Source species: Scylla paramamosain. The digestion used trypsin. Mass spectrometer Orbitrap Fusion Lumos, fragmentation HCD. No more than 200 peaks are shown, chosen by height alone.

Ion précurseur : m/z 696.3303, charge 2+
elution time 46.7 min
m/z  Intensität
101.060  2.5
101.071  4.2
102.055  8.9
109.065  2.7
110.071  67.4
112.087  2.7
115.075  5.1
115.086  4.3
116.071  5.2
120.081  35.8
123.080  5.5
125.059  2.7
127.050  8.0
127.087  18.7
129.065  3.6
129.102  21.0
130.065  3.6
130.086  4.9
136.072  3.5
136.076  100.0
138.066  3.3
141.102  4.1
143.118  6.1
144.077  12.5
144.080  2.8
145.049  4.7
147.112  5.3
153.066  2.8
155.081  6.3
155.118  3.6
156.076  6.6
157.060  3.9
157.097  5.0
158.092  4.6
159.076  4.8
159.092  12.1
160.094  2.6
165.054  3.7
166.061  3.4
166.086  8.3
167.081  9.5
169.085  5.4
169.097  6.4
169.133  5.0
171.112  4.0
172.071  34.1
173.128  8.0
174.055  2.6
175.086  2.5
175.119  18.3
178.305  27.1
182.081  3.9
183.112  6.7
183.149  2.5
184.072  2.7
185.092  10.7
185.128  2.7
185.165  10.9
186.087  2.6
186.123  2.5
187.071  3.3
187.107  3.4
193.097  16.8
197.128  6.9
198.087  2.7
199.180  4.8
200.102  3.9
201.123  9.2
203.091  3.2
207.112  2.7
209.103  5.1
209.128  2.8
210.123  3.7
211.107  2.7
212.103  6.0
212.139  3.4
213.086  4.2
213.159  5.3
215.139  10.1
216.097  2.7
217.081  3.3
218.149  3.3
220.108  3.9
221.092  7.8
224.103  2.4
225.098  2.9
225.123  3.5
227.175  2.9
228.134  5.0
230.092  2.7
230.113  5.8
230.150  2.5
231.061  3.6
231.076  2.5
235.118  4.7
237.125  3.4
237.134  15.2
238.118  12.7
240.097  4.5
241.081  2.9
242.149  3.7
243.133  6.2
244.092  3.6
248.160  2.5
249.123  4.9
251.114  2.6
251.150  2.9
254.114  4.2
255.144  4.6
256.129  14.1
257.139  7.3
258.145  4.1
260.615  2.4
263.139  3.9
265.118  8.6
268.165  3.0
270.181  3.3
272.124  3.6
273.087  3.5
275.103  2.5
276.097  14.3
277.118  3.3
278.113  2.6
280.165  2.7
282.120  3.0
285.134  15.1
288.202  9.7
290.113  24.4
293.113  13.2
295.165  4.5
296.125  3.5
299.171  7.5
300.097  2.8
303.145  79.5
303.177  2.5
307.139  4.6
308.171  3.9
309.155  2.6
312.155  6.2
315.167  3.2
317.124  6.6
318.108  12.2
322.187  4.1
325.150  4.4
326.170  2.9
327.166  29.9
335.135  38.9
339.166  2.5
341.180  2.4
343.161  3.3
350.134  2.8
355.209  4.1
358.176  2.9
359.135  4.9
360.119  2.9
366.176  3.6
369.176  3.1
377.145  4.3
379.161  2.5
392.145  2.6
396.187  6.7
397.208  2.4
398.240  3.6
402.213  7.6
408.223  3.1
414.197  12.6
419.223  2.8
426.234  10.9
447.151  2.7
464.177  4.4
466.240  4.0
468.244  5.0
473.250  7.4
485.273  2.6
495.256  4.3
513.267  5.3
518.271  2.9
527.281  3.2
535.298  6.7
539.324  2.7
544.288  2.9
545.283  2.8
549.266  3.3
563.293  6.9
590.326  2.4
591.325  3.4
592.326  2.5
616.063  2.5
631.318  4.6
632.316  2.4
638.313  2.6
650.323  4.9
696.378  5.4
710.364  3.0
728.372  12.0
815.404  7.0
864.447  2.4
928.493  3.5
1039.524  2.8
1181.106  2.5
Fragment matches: 166.09 y1 +F, 303.15 y2 +H, 402.21 y3 +V, 473.25 y4 +A, 544.29 y5 +A, 631.32 y6 +S, 728.37 y7 +P, 815.40 y8 +S, 928.49 y9 +L, 172.07 b2 +NG, 335.14 b3 +Y, 464.18 b4 +E, 285.13 y2-H2O, 710.36 y7-H2O, 1039.52 y10-H2O, 317.12 b3-H2O, 318.11 b3-NH3, 447.15 b4-NH3, 144.08 a2, 307.14 a3, 212.10 int. SAA-H2O, 230.11 int. SAA, 238.12 int. PSA-H2O, 242.15 int. AAV, 254.11 int. SPS-H2O, 256.13 int. PSA, 272.12 int. SPS, 308.17 int. AVH, 327.17 int. PSAA, 343.16 int. SPSA, 350.13 int. GYE, 426.23 int. PSAAV, 563.29 int. PSAAVH, 102.06 E immonium, 110.07 H immonium, 120.08 F immonium, 136.08 Y immonium, 632.32 y6+i
Rank 1: NGYELSPSAAVHF - very strong, 99%
Modifications: none
Calculated mass: 1390.6517 Da
Intensity explained: 42%
Bonds covered: 11 of 12
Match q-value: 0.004
Protein: Proteasome subunit beta (O3P69_002124, A0AAW0V606)
Position in protein: 121-133
Protein's organism: Scylla paramamosain
Measured neutral mass: 1390.646 Da
Termini: one end was not made by the enzyme
Stretches of unproven order: N1-G2